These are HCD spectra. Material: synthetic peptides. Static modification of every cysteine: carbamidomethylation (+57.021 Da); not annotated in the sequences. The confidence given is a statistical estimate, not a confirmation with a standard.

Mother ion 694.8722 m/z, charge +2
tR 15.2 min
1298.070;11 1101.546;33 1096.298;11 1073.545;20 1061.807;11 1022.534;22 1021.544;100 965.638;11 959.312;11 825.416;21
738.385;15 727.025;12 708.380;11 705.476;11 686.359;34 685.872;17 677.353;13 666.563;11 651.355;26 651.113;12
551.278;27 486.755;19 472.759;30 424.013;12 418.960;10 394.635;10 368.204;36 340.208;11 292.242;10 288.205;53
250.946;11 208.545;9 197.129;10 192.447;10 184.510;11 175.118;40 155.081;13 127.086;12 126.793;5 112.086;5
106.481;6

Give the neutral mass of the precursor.
It comes to 1387.730 Da, via (m/z − 1.00728) × 2.

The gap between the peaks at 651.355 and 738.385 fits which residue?
The difference is 87.030, which corresponds to serine (S), residue mass 87.032.

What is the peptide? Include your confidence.
GPGRPVSSPHELR
Est. probability: 0.99
Next best: n/a

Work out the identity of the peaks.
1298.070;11[?] 1101.546;33[b11] 1096.298;11[?] 1073.545;20[a11] 1061.807;11[?] 1022.534;22[?] 1021.544;100[y9] 965.638;11[?] 959.312;11[?] 825.416;21[y7]
738.385;15[b8] 727.025;12[?] 708.380;11[?] 705.476;11[?] 686.359;34[precursor-NH3^2+] 685.872;17[precursor-H2O^2+] 677.353;13[?] 666.563;11[?] 651.355;26[b7] 651.113;12[?]
551.278;27[b11^2+] 486.755;19[b10^2+] 472.759;30[?] 424.013;12[?] 418.960;10[?] 394.635;10[?] 368.204;36[b4] 340.208;11[a4] 292.242;10[?] 288.205;53[y2]
250.946;11[?] 208.545;9[?] 197.129;10[PV internal] 192.447;10[?] 184.510;11[?] 175.118;40[y1] 155.081;13[b2] 127.086;12[a2] 126.793;5[?] 112.086;5[imm(R-NH3)]
106.481;6[?]

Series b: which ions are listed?
b2, b4, b7, b8, b10 and b11.